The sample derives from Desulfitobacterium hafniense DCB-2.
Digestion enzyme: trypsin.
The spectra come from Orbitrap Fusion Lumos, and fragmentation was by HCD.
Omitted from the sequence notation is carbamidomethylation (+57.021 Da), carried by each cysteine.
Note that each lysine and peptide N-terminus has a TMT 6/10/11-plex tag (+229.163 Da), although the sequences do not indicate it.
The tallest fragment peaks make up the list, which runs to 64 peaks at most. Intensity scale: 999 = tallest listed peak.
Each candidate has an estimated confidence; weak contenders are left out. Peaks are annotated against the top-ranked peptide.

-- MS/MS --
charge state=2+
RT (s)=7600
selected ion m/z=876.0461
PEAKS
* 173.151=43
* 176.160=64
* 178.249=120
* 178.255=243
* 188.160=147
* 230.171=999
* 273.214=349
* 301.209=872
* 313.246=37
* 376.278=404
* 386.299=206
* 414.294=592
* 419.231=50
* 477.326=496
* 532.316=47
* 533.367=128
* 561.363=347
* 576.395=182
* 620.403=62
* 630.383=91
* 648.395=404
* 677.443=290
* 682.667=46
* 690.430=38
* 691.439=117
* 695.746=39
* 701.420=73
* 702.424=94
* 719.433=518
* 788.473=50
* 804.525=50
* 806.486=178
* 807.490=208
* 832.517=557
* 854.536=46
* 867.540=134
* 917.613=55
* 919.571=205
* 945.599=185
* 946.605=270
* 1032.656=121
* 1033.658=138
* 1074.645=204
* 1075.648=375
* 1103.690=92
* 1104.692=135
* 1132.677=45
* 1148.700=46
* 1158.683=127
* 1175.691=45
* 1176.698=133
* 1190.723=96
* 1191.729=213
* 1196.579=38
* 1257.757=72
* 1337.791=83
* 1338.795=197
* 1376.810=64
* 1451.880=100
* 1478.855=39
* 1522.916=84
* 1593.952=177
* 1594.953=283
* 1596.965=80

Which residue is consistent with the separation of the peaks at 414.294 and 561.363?
The two peaks differ by 147.069; this matches phenylalanine (F), residue mass 147.068.

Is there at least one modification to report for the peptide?
Negative.

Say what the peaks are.
376.278 -> y1, 477.326 -> y2, 576.395 -> y3, 677.443 -> y4, 806.486 -> y5, 919.571 -> y6, 1032.656 -> y7, 1103.690 -> y8, 1190.723 -> y9, 1337.791 -> y10, 301.209 -> b1, 414.294 -> b2, 561.363 -> b3, 648.395 -> b4, 719.433 -> b5, 832.517 -> b6, 945.599 -> b7, 1074.645 -> b8, 1175.691 -> b9, 788.473 -> y5-H2O, 630.383 -> b4-H2O, 701.420 -> b5-H2O, 273.214 -> a1, 386.299 -> a2, 533.367 -> a3, 620.403 -> a4, 691.439 -> a5, 804.525 -> a6, 917.613 -> a7, 419.231 -> LFSA internal, 230.171 -> tag ion, 1033.658 -> y7 isotope

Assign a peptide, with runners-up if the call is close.
ALFSALLETVTK (almost certain, 99%)

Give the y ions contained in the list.
y1, y2, y3, y4, y5, y6, y7, y8, y9 and y10.